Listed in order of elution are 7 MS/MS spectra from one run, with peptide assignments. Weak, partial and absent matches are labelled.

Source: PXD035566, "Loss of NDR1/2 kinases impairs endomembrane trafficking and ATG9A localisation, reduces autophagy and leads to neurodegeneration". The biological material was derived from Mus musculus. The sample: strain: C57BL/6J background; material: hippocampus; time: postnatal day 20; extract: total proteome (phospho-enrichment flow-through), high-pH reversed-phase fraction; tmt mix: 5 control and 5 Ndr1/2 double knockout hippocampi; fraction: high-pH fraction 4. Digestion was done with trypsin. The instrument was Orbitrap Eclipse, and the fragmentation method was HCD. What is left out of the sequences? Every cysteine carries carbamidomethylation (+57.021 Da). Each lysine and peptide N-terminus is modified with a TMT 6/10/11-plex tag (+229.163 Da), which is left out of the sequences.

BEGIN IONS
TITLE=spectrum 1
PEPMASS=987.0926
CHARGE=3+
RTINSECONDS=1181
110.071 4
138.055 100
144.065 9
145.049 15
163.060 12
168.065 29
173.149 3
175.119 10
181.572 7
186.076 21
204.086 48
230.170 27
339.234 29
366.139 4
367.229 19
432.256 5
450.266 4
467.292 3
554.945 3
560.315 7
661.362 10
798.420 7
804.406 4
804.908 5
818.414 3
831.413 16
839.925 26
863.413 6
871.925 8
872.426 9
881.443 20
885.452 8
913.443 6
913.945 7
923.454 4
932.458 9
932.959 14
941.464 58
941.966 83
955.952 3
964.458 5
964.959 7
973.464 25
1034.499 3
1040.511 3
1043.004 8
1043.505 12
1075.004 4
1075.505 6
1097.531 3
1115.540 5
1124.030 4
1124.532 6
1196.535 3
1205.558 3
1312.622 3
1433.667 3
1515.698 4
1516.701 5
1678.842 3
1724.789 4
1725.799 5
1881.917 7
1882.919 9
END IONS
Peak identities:
138.055: HexNAc fragment
204.086: HexNAc
339.234: a1
168.065: HexNAc-2H2O
230.170: cleaved tag
973.464: Y1²⁺
186.076: HexNAc-H2O
367.229: b1
175.119: y1
661.362: y6
872.426: Y0²⁺ isotope
144.065: HexNAc fragment
885.452: y8
871.925: Y0²⁺
560.315: y5
798.420: y7
1075.505: Y2²⁺ isotope
432.256: y4
1115.540: y10
366.139: HexHexNAc
110.071: immonium H
1075.004: Y2²⁺
450.266: b2-CH4SO
1312.622: y12-CH4SO
1097.531: y10-H2O
Proposed peptides: {"HM[Oxidation]N[Glycan:HexNAc2Hex5]ETSHTQGSLR": "90%"}
Precursor error: -1.3 ppm | Explained intensity: 50%

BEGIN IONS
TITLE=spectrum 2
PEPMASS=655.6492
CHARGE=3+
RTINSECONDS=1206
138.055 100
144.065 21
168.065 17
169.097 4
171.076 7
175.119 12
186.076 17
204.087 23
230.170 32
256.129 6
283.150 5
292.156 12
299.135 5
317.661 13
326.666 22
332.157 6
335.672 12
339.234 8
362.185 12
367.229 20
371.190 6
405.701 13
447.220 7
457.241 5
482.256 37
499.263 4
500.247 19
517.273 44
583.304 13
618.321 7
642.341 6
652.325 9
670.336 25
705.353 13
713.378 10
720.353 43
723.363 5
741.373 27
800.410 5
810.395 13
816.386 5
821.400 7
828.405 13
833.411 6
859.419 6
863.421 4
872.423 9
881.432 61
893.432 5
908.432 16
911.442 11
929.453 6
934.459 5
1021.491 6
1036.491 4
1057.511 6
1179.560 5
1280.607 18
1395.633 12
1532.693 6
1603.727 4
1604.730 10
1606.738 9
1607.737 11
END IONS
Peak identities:
138.055: HexNAc fragment
881.432: Y0²⁺
517.273: y5
482.256: b2
230.170: cleaved tag
741.373: b5
670.336: b4
204.087: HexNAc
326.666: b4-H2O²⁺
144.065: HexNAc fragment
367.229: b1
500.247: y5-NH3
1280.607: y13
186.076: HexNAc-H2O
168.065: HexNAc-2H2O
828.405: b6
405.701: b6-H2O²⁺
583.304: b3
705.353: y7
810.395: b6-H2O
335.672: b4²⁺
175.119: y1
292.156: b3²⁺
362.185: b5-H2O²⁺
1395.633: y14
911.442: b7-H2O
713.378: a5
652.325: b4-H2O
339.234: a1
618.321: y6
371.190: b5²⁺
332.157: y3-NH3
929.453: b7
833.411: y8
1021.491: y10
1057.511: b8
256.129: int PAS
642.341: a4
723.363: b5-H2O
934.459: y9
283.150: b3-H2O²⁺
1179.560: y12
816.386: y8-NH3
800.410: a6
499.263: y5-H2O
169.097: int PA
Proposed peptides: {"HDTSASTQSTPASSR + O-linked sugar of composition HexNAc1 (+203.079 Da) (site open)": "90%"}

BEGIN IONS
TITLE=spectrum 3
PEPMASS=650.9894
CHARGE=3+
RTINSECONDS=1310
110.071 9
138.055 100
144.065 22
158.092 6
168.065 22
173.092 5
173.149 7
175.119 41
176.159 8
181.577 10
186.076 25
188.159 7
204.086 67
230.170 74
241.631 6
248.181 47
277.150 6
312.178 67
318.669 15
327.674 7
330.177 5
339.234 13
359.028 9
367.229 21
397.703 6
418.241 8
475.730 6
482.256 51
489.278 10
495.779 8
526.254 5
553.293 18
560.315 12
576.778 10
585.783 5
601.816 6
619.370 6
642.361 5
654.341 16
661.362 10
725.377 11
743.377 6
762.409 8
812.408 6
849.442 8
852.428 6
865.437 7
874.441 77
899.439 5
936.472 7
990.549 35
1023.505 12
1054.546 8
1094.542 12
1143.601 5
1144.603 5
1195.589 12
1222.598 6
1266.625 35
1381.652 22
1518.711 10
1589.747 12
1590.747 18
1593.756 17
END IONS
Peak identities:
138.055: HexNAc fragment
874.441: Y0²⁺
230.170: cleaved tag
204.086: HexNAc
482.256: b2
175.119: y1
1266.625: y14
186.076: HexNAc-H2O
144.065: HexNAc fragment
168.065: HexNAc-2H2O
1381.652: y15
367.229: b1
553.293: b3
654.341: b4
318.669: b4-H2O²⁺
339.234: a1
1195.589: y13
1023.505: y11
560.315: y6
1094.542: y12
725.377: b5
661.362: y7
489.278: y5
110.071: immonium H
849.442: y9
418.241: y4
762.409: y8
936.472: y10
327.674: b4²⁺
241.631: b2²⁺
397.703: b6-H2O²⁺
812.408: b6
158.092: y1-NH3
277.150: b3²⁺
899.439: b7
173.092: int AT
330.177: y3-NH3
585.783: b10-H2O²⁺
Proposed peptides: {"HDATASSSTTAAATAR plus O-linked sugar of composition HexNAc1 (+203.079 Da), site not determined": "90%"}

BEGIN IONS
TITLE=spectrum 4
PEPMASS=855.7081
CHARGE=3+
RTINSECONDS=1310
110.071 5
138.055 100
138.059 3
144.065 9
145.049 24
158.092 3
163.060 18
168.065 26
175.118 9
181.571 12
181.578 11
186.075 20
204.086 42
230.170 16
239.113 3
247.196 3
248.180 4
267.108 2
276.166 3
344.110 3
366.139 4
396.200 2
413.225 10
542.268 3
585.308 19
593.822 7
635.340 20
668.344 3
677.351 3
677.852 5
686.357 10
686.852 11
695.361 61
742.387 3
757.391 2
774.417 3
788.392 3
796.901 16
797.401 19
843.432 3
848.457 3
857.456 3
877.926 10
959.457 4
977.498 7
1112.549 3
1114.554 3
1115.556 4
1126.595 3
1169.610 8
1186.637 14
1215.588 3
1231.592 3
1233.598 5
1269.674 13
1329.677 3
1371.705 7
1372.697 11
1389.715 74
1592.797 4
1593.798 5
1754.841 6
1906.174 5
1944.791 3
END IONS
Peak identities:
138.055: HexNAc fragment
1389.715: Y1
695.361: Y1²⁺
204.086: HexNAc
168.065: HexNAc-2H2O
186.075: HexNAc-H2O
797.401: Y2²⁺ isotope
796.901: Y2²⁺
230.170: cleaved tag
1186.637: Y0
413.225: y3
877.926: Y3²⁺
175.118: y1
144.065: HexNAc fragment
593.822: Y0²⁺
1754.841: Y3
1593.798: Y2 isotope
110.071: immonium H
1592.797: Y2
366.139: HexHexNAc
843.432: y7
774.417: b5
542.268: y4
276.166: y2
742.387: y6
158.092: y1-NH3
239.113: int HT
757.391: b5-NH3
267.108: int EH
396.200: y3-NH3
Proposed peptides: {"N[Glycan:HexNAc2Hex6]TSLEHTR": "90%"}
Precursor error: -1.4 ppm | Explained intensity: 67%

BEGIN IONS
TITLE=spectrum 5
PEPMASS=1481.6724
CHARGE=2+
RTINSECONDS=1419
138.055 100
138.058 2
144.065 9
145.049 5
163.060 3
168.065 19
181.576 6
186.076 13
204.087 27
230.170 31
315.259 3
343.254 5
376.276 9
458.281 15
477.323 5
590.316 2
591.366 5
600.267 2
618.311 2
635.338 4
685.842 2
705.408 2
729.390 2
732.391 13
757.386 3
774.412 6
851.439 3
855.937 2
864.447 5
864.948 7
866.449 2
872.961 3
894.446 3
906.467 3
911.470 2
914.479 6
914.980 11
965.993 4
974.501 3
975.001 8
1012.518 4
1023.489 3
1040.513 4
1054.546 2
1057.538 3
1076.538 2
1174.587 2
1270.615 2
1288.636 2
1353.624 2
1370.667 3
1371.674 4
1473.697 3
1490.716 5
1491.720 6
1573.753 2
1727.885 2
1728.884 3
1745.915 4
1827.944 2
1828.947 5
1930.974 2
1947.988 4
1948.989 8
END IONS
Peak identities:
138.055: HexNAc fragment
230.170: cleaved tag
204.087: HexNAc
168.065: HexNAc-2H2O
458.281: b2
186.076: HexNAc-H2O
144.065: HexNAc fragment
376.276: y1
1948.989: Y1 isotope
975.001: Y1²⁺ isotope
774.412: b4
343.254: b1
591.366: y3
477.323: y2
1040.513: b6
1947.988: Y1
1012.518: a6
315.259: a1
757.386: b4-NH3
974.501: Y1²⁺
894.446: b5-NH3
1023.489: b6-NH3
872.961: Y0²⁺
705.408: y4
1270.615: y8-NH3
911.470: b5
618.311: b3
590.316: a3
Proposed peptides: {"LDCRHEN[Glycan:HexNAc2Hex5]NTK via the M+1 peak": "90%"}
Explained intensity: 69%

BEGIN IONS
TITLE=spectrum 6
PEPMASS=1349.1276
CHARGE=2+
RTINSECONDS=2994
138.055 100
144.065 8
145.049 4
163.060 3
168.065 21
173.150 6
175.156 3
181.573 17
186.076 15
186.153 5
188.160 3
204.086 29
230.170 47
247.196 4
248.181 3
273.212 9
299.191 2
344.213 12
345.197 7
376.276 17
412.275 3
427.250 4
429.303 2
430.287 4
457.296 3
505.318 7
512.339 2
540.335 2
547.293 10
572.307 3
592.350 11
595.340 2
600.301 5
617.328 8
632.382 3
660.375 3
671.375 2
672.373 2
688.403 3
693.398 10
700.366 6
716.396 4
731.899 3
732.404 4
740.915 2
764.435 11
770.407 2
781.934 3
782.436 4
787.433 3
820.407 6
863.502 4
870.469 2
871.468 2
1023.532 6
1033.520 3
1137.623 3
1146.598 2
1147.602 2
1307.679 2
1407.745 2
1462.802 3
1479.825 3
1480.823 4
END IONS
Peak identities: no assignments
Proposed peptides: unidentified

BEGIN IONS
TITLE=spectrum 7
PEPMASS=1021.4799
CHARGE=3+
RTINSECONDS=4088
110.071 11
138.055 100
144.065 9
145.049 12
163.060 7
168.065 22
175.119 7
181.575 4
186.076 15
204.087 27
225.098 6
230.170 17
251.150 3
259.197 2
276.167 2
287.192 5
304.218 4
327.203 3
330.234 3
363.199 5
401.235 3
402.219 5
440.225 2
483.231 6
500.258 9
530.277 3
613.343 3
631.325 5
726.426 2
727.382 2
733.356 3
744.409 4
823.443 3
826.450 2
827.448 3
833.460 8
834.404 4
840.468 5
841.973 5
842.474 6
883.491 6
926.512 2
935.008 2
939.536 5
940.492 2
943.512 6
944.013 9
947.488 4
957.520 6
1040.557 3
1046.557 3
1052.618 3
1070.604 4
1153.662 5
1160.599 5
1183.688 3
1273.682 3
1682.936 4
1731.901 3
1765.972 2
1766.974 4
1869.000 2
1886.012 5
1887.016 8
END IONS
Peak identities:
138.055: HexNAc fragment
204.087: HexNAc
168.065: HexNAc-2H2O
230.170: cleaved tag
186.076: HexNAc-H2O
110.071: immonium H
144.065: HexNAc fragment
500.258: y4
944.013: Y1²⁺ isotope
1887.016: Y1 isotope
175.119: y1
483.231: y4-NH3
957.520: b7
842.474: Y0²⁺ isotope
225.098: int HS
943.512: Y1²⁺
1886.012: Y1
1153.662: y10
363.199: y3
287.192: b1
939.536: y8
841.973: Y0²⁺
840.468: y7
631.325: b4
1070.604: b8
1682.936: Y0
744.409: b5
401.235: b2
613.343: y5
530.277: b3
827.448: b6-NH3 isotope
251.150: int IH
327.203: int IVN
1052.618: y9
823.443: y7-NH3
1183.688: b9
727.382: b5-NH3
940.492: b7-NH3
726.426: y6
276.167: y2
826.450: b6-NH3
259.197: a1
Proposed peptides: {"GN[Glycan:HexNAc2Hex6]ETIVNLIHSTR via the M+1 peak": "90%"}
Explained intensity: 79%